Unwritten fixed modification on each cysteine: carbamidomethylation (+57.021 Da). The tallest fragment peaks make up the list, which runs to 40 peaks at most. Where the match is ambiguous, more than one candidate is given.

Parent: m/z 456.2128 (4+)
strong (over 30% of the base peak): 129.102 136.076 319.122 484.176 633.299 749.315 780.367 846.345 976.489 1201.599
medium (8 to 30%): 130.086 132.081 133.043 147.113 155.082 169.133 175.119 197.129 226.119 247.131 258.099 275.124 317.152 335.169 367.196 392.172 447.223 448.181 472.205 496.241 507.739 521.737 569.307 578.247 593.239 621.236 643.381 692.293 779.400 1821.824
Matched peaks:
y1 +K 147.113
y3 +GY 367.196
y4 +E 496.241
y5 +H 633.299
y5++ 317.152
y6 +F 780.367
y8 +PV 976.489
y11 +PGA 1201.599
b3 +CWH 484.176
b4 +H 621.236
b7 +PGA 846.345
b8++ +P 472.205
b9++ +V 521.737
y1-H2O 129.102
y1-NH3 130.086
a1 133.043
a2 319.122
a4 593.239
parent 1821.824
internal PG 155.082
internal PV-CO 169.133
internal PV 197.129
internal PGA 226.119
internal HH-CO 247.131
internal HH 275.124
internal PGAPVF 569.307
immonium Y 136.076
Suggested sequence: CWHHPGAPVFHEGYK - 99%
Mods: only the fixed ones; Calculated mass: 1820.8205 Da; Error: +0.8 ppm; Matched intensity: 79%; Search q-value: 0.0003; Protein: Cysteine and histidine-rich domain-containing protein 1 (NEMVEDRAFT_v1g102256, A7S2K5); Protein positions: 176-190; Residues the ladder does not order: C1-H3, P5-A7, G13-Y14

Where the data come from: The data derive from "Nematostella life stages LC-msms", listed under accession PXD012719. The sample is from Nematostella vectensis. Enzymatic digestion was performed using trypsin. The mass spectrometer used for acquisition was Q Exactive. Peaks come from MaxQuant's processed lists, in which most multiply charged fragments are given as 1+.